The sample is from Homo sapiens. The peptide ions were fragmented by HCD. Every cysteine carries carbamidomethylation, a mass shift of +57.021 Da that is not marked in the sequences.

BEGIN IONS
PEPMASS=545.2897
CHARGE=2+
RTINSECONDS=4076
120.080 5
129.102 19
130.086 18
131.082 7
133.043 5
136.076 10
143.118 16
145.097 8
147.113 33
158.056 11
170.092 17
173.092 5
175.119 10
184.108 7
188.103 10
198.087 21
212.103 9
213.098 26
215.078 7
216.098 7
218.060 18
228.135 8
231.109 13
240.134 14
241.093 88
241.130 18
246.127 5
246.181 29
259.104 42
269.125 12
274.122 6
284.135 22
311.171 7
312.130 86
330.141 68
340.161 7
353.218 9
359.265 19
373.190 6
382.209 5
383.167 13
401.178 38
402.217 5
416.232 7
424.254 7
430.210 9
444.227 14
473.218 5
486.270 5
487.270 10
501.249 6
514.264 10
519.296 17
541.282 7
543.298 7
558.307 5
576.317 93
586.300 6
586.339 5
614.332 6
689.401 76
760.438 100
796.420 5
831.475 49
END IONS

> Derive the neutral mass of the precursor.
Taking the proton mass 1.00728 off the m/z and then multiplying by 2 gives 1088.565 Da.

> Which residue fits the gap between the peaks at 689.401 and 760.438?
Delta = 71.037; match: alanine (A) (residue mass 71.037).

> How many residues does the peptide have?
Its length is 11 residues.

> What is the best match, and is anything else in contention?
(+43.01)-GGTAALGCLVK - 99%

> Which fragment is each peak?
y1-H2O (129.10); y1-NH3 (130.09); imm. C(cam) (133.04); TA-CO internal (145.10); y1 (147.11); b2 (158.06); TA internal (173.09); GC internal (218.06); a3 (231.11); b3-H2O (241.09); CL-CO internal (246.13); y2 (246.18); b3 (259.10); CL internal (274.12); b4-H2O (312.13); b4 (330.14); y3 (359.27); CLV internal (373.19); b5-H2O (383.17); b5 (401.18); GCLV internal (430.21); LGCL internal (444.23); y10-H2O++ (486.27); b6 (514.26); y4 (519.30); y5 (576.32); y6 (689.40); y7 (760.44); y8 (831.48)